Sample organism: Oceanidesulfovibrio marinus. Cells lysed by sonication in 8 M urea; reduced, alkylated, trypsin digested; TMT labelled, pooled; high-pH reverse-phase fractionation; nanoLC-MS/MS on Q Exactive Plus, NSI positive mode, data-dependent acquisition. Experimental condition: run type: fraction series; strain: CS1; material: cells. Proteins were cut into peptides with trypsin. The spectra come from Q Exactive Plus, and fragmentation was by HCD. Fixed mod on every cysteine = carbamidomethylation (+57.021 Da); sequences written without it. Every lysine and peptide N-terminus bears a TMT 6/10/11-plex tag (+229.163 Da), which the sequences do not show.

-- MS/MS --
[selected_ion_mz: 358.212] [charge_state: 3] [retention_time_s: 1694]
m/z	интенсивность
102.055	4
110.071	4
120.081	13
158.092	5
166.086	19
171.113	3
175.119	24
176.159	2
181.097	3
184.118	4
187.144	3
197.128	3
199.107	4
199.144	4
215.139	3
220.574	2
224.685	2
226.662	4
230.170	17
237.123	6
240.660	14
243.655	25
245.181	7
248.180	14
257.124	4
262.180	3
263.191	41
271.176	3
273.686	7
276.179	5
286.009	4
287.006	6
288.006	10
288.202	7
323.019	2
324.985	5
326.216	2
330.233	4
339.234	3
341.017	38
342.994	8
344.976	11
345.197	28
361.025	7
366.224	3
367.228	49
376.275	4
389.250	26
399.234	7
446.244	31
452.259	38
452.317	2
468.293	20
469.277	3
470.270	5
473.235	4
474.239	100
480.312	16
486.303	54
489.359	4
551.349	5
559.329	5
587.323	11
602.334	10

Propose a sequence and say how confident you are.
1. DELPTLR [confident]

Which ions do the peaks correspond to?
y1 = 175.12, y2 = 288.20, y3 = 389.25, y4 = 486.30, y4^2+ = 243.66, b1 = 345.20, b2 = 474.24, b3 = 587.32, y1-NH3 = 158.09, y2-NH3 = 271.18, y4-H2O = 468.29, y4-NH3 = 469.28, a2 = 446.24, a3 = 559.33, internal PT-CO = 171.11, internal PT-H2O = 181.10, internal TL-CO = 187.14, internal TL-H2O = 197.13, internal PT = 199.11, internal TL = 215.14, imm. E = 102.06, cleaved tag = 230.17

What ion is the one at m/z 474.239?
m/z 474.239 is identified as b2, representing the first 2 residues (DE), charge 1+.

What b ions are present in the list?
b1, b2 and b3.